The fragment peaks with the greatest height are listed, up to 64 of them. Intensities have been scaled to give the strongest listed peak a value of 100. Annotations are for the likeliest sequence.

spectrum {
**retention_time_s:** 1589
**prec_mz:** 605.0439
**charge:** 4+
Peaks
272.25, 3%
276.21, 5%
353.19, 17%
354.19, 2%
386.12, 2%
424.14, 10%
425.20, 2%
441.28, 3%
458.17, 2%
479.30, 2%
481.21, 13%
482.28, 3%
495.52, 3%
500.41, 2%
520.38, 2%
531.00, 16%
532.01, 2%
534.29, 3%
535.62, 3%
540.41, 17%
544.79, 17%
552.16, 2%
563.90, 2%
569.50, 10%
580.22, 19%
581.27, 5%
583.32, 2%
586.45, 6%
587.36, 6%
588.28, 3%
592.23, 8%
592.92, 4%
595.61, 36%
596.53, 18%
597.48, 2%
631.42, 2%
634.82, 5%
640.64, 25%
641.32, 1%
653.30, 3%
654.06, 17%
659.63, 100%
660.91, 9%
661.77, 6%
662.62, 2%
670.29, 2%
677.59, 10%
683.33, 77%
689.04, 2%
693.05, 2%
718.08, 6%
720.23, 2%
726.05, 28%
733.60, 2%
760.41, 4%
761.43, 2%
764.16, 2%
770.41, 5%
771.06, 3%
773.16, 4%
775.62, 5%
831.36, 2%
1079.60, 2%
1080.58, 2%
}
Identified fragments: y17³⁺ 659.63, y18³⁺ 683.33, y10²⁺ 595.61, y19³⁺ 726.05, y16³⁺ 640.64, b6-H2O 580.22, b10-H2O²⁺ 540.41, b3-H2O 353.19, y9²⁺ 531.00, b5-H2O 481.21, y14³⁺ 569.50, b4-H2O 424.14, y11²⁺ 660.91, y12²⁺ 718.08, y2 276.21, y13²⁺ 775.62, y4 534.29, b4-H2O+i 425.20
Possible sequences:
#1 ELQAGVNRDNMEAQQAKEETR (prob. 99%)
Molecular formula: C96H161N33O38S
Theoretical neutral mass: 2416.1401 Da
Precursor error: +2.6 ppm
Bond coverage: 12 of 20
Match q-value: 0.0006

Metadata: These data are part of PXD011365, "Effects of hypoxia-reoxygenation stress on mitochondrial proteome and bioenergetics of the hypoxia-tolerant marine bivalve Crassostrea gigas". Organism of origin: Magallana gigas. Conditions of this sample: material: gill mitochondria. For digestion, trypsin was used. MS2 fragmentation method: CID. Expect fragment mass errors of up to 0.5 m/z.